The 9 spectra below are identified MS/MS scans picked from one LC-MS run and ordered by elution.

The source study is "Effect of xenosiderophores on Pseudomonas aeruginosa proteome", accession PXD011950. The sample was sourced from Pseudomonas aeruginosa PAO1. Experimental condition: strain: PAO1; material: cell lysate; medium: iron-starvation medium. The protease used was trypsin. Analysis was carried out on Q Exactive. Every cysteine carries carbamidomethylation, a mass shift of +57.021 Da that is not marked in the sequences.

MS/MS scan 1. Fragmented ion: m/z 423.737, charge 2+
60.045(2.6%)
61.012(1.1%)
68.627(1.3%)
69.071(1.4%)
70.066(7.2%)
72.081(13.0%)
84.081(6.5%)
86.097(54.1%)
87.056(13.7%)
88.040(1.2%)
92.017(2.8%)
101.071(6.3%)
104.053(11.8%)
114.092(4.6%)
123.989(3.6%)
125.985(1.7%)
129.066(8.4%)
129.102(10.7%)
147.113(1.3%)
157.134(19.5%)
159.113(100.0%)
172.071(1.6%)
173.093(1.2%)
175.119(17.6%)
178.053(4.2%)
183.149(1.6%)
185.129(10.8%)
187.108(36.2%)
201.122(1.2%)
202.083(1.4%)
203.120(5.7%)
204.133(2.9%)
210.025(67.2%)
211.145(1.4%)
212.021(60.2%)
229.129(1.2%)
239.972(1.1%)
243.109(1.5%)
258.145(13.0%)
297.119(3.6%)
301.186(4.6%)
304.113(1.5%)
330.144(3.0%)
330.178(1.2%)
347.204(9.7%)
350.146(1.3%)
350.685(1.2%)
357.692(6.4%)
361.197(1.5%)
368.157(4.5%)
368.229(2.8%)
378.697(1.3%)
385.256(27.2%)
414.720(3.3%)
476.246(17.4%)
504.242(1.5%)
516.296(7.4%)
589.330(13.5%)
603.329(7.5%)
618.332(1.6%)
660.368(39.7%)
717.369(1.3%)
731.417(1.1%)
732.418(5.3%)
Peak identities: 175.119 y1, 347.204 y3, 476.246 y4, 589.330 y5, 660.368 y6, 187.108 b2, 258.145 b3, 229.129 y2-NH3, 330.178 y3-NH3, 60.045 a1, 159.113 a2, 157.134 internal AL-CO, 173.093 internal TA, 185.129 internal AL, 72.081 imm(V), 86.097 imm(L/I)
Best match: SVALETAR 0.99

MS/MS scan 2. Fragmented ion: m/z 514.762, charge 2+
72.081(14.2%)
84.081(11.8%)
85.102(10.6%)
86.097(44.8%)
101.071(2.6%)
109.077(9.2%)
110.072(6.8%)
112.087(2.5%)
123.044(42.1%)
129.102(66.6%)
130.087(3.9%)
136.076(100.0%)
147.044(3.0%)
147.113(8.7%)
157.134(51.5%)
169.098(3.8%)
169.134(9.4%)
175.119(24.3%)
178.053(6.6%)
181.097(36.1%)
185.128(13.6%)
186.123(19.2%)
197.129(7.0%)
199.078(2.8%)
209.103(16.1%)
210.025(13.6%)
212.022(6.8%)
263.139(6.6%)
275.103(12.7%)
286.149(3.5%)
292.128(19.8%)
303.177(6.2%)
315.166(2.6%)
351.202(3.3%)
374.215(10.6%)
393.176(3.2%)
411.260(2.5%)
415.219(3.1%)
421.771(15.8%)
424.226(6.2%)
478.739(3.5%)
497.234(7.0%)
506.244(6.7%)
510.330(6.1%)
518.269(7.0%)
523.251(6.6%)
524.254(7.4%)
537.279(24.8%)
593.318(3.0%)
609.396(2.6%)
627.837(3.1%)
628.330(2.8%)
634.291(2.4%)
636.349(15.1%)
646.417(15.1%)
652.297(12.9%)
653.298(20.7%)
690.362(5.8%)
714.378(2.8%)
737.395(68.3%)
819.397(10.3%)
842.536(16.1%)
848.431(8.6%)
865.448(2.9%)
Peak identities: 175.119 y1, 303.177 y2, 374.215 y3, 537.279 y4, 636.349 y5, 737.395 y6, 865.448 y7, 292.128 b2, 393.176 b3, 286.149 y2-NH3, 848.431 y7-NH3, 424.226 y7-H2O^2, 275.103 b2-NH3, 506.244 precursor-NH3^2, 72.081 imm(V), 101.071 imm(Q), 112.087 imm(R-NH3), 136.076 imm(Y)
Best match: YQTVYAQR 0.99

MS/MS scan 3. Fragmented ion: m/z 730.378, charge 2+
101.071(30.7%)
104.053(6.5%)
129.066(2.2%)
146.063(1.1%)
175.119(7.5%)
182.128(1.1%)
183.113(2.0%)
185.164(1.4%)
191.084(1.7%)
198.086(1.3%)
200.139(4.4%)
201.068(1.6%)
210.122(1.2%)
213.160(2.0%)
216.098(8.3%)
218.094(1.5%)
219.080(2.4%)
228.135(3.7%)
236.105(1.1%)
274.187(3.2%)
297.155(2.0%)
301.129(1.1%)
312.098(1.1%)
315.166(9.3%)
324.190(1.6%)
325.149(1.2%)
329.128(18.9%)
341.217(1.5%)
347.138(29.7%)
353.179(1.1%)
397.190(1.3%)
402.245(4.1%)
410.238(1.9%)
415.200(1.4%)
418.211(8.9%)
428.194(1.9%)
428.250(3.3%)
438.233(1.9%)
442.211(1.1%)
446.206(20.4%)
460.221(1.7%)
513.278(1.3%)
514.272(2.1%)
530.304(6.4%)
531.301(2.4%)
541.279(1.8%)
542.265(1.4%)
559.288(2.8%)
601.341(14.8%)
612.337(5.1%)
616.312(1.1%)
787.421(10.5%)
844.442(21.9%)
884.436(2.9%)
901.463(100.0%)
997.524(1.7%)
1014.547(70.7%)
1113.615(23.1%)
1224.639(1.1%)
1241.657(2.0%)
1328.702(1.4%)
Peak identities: 175.119 y1, 274.187 y2, 402.245 y3, 530.304 y4, 601.341 y5, 787.421 y6, 844.442 y7, 901.463 y8, 1014.547 y9, 1113.615 y10, 1328.702 y12, 219.080 b2, 347.138 b3, 446.206 b4, 559.288 b5, 616.312 b6, 513.278 y4-NH3, 884.436 y8-NH3, 997.524 y9-NH3, 1224.639 y11-NH3, 201.068 b2-H2O, 329.128 b3-H2O, 428.194 b4-H2O, 541.279 b5-H2O, 542.265 b5-NH3, 191.084 a2, 418.211 a4, 185.164 internal VL-CO, 198.086 internal SQ-H2O, 200.139 internal QV-CO, 213.160 internal VL, 216.098 internal SQ, 228.135 internal QV, 297.155 internal SQV-H2O, 301.129 internal GGW, 315.166 internal SQV, 341.217 internal QVL, 428.250 internal SQVL, 101.071 imm(Q), 104.053 imm(M)
Best match: MSQVLGGWAQQVR 0.99

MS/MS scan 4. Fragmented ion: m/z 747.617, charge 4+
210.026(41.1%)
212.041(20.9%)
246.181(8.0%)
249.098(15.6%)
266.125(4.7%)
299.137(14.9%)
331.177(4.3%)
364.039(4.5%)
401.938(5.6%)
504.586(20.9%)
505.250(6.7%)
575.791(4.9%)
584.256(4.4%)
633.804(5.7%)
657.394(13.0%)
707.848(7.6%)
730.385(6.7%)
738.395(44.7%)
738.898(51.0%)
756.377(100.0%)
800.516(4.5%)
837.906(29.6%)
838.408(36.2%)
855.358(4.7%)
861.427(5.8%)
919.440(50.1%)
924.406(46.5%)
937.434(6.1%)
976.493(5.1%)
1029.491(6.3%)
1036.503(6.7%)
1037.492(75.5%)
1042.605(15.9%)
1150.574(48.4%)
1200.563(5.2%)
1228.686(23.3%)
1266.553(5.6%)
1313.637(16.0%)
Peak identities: 246.181 y2, 657.394 y7, 707.848 y13^2, 756.377 y14^2, 504.586 y14^3, 837.906 y15^2, 919.440 y16^2, 924.406 b9, 1037.492 b10, 1150.574 b11, 575.791 b11^2, 1313.637 b12, 838.408 y15^2 13C
Best match: LTEHPSGSDLLYYPNENREDSPAGVVK 0.90

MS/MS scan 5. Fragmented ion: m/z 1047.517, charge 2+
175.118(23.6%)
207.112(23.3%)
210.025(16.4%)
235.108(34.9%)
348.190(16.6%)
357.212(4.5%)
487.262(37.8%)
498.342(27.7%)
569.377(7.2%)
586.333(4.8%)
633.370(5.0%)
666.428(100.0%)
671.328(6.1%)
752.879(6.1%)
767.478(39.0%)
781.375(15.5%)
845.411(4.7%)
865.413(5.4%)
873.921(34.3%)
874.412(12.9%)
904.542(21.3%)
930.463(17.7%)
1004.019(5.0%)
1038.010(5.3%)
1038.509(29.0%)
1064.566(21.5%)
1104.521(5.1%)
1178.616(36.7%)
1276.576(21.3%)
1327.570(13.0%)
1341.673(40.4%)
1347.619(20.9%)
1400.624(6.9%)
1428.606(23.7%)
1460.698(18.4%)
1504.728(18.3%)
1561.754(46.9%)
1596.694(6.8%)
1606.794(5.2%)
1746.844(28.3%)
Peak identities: 175.118 y1, 498.342 y4, 569.377 y5, 666.428 y6, 767.478 y7, 904.542 y8, 1064.566 y9, 1178.616 y10, 1341.673 y11, 671.328 y11^2, 1504.728 y12, 752.879 y12^2, 1561.754 y13, 781.375 y13^2, 845.411 y14^2, 1746.844 y15, 873.921 y15^2, 930.463 y16^2, 1004.019 y17^2, 235.108 b2, 348.190 b3, 1327.570 b11, 1428.606 b12, 1596.694 b14, 865.413 y15-NH3^2, 207.112 a2, 1038.509 precursor-H2O^2
Best match: SFIGQGYYNCHTPAPILR 0.99

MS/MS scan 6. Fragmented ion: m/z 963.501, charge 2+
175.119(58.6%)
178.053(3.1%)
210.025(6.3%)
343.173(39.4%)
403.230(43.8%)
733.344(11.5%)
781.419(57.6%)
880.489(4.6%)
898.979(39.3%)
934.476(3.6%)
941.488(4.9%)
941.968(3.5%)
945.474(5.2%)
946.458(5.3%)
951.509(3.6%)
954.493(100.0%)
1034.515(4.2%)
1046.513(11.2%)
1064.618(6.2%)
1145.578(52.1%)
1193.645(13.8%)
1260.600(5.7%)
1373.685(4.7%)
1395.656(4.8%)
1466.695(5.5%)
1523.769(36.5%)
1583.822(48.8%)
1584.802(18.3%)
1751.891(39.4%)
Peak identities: 175.119 y1, 403.230 y3, 733.344 y6, 1046.513 y9, 1145.578 y10, 1260.600 y11, 1373.685 y12, 1583.822 y14, 898.979 y16^2, 343.173 b3, 781.419 b7, 880.489 b8, 1064.618 b10, 1193.645 b11, 1523.769 b14, 1751.891 b16, 954.493 precursor-H2O^2
Best match: EGRPIIDVALENTDLDR 0.99

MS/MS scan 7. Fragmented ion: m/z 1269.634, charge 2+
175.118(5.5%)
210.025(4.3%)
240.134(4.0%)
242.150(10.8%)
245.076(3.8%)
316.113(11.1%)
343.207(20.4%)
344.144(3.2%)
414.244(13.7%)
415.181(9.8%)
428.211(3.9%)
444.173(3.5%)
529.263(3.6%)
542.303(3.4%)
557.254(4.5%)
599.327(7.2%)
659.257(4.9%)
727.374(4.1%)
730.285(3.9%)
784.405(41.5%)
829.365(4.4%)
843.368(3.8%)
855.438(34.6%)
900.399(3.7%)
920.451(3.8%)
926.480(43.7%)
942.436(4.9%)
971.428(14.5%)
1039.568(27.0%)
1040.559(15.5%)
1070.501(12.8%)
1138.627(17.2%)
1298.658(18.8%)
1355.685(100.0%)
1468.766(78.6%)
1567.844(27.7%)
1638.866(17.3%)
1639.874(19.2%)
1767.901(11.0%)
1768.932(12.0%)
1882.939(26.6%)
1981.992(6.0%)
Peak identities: 175.118 y1, 343.207 y3, 414.244 y4, 542.303 y5, 599.327 y6, 727.374 y7, 784.405 y8, 855.438 y9, 926.480 y10, 1039.568 y11, 1138.627 y12, 1298.658 y13, 1355.685 y14, 1468.766 y15, 1567.844 y16, 1638.866 y17, 1767.901 y18, 1882.939 y19, 1981.992 y20, 242.150 b2, 428.211 b4, 557.254 b5, 900.399 b8, 971.428 b9, 1070.501 b10, 529.263 a5, 240.134 internal APA, 245.076 internal DE, 316.113 internal ADE, 344.144 internal DEV, 415.181 internal ADEV, 444.173 internal QADE, 1639.874 y17 13C
Best match: LQADEVDEAVLGCVLAAGQGQAPAR 0.99

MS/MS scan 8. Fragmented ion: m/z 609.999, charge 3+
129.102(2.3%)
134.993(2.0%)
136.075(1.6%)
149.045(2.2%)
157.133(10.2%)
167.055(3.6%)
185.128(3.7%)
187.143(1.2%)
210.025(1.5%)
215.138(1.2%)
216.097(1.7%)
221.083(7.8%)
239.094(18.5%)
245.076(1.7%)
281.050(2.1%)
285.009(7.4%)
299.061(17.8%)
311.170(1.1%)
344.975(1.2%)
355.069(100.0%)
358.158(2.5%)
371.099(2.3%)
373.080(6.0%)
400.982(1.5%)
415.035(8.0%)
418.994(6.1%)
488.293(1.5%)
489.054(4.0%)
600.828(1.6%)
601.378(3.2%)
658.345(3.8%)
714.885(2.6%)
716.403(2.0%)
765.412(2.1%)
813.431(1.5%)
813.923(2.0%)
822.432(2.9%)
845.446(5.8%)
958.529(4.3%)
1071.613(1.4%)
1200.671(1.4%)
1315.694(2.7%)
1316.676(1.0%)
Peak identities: 488.293 y4, 601.378 y5, 716.403 y6, 845.446 y7, 958.529 y8, 1071.613 y9, 600.828 y10^2, 1315.694 y11, 658.345 y11^2, 714.885 y12^2, 765.412 y13^2, 822.432 y14^2, 185.128 b2, 129.102 y1-H2O, 813.431 y14-H2O^2, 813.923 y14-NH3^2, 157.133 a2, 358.158 internal IDE
Best match: ALNTIDELIEDIRQGK 0.99

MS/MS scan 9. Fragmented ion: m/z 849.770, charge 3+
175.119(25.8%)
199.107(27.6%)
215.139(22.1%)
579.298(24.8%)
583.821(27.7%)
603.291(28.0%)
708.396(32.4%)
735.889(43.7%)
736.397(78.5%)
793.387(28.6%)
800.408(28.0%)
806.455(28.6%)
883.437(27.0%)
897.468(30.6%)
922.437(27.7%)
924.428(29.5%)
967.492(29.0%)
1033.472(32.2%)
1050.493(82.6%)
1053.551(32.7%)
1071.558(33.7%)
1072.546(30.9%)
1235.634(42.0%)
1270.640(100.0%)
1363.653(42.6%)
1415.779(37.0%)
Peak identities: 579.298 y5, 793.387 y7, 922.437 y8, 1050.493 y9, 1363.653 y12, 967.492 y18^2, 800.408 b8, 1071.558 b11, 1033.472 y9-NH3, 1053.551 b11-H2O, 583.821 b12-H2O^2, 215.139 internal TI
Best match: GVTDIKADVATIEALQEDVKGSCK 0.90